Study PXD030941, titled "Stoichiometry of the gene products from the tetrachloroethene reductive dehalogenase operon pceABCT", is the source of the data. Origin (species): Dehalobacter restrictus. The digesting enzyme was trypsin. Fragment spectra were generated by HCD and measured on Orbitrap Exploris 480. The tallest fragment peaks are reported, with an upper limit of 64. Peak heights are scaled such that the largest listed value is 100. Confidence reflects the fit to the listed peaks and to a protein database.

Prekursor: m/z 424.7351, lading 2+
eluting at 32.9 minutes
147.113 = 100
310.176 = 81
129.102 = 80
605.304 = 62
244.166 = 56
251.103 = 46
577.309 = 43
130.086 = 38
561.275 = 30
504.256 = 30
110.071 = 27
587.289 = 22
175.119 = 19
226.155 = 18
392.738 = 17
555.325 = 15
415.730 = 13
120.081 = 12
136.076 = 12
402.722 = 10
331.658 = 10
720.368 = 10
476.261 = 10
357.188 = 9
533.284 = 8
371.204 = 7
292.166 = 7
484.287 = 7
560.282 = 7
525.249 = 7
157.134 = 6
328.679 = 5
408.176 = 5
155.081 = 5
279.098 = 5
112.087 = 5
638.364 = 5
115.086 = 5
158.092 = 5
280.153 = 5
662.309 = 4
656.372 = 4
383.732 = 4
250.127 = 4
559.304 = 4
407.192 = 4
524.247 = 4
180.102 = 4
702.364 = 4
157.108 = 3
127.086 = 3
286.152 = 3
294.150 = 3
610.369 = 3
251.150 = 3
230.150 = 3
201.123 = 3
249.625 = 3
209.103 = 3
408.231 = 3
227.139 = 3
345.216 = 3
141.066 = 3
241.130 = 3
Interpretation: REAFTPK (very strong, 99%)
PTMs: none
Error: +0.5 ppm
Matched intensity: 55%
Taxon: Dehalobacter restrictus
Measured neutral mass: 847.456 Da
Order not fixed by the main ion series: R1-E2
Ion assignments: 112.087 is imm(R-NH3); 120.081 is imm(F); 129.102 is y1-H2O; 130.086 is y1-NH3; 147.113 is y1; 226.155 is y2-H2O; 227.139 is y2-NH3; 244.166 is y2; 286.152 is b2; 294.150 is b5-H2O++; 345.216 is y3; 357.188 is b3; 415.730 is p-H2O++; 476.261 is a4; 504.256 is b4; 577.309 is a5; 587.289 is b5-H2O; 605.304 is b5; 702.364 is b6